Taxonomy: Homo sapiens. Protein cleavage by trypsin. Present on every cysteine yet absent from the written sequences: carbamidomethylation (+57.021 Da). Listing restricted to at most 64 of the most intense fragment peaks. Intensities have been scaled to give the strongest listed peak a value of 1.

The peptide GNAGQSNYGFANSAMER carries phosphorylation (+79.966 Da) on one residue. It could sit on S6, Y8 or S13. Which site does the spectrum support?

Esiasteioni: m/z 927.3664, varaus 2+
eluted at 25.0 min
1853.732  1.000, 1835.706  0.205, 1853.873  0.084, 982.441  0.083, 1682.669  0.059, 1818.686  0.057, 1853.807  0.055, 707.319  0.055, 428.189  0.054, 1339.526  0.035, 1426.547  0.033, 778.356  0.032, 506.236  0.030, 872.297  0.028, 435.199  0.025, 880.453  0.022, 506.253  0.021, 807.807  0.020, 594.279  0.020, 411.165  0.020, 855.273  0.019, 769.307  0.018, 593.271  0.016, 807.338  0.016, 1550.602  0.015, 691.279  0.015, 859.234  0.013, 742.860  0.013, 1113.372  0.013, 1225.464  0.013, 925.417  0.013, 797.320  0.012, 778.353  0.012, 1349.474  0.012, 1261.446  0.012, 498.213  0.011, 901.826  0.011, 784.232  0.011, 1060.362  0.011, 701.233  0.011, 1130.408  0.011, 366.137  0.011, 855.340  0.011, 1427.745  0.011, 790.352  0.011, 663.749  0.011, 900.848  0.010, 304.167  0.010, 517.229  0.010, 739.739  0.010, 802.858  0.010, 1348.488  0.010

Y8 fits y10 at 1225.464 and y11 at 1339.526; the alternative, S6, fails to. Take y6 at 707.319, b8 at 872.297 and y9 at 982.441: this evidence fits Y8 and not S13. site: Y8 | peptide: GNAGQSNY(+79.97)GFANSAMER.

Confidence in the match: 0.99
Fragment assignments: {"y2": 304.167, "b5-NH3": 411.165, "b5": 428.189, "y3": 435.199, "y4": 506.236, "y5": 593.271, "y6": 707.319, "y13-NH3^2": 769.307, "y7": 778.353, "y14-H2O^2": 797.320, "b8-NH3": 855.273, "b8": 872.297, "y8": 925.417, "y9": 982.441, "b11-NH3": 1130.408, "y10": 1225.464, "b12": 1261.446, "y11": 1339.526, "b13": 1348.488, "y12": 1426.547, "b15": 1550.602, "y15": 1682.669, "parent": 1853.732}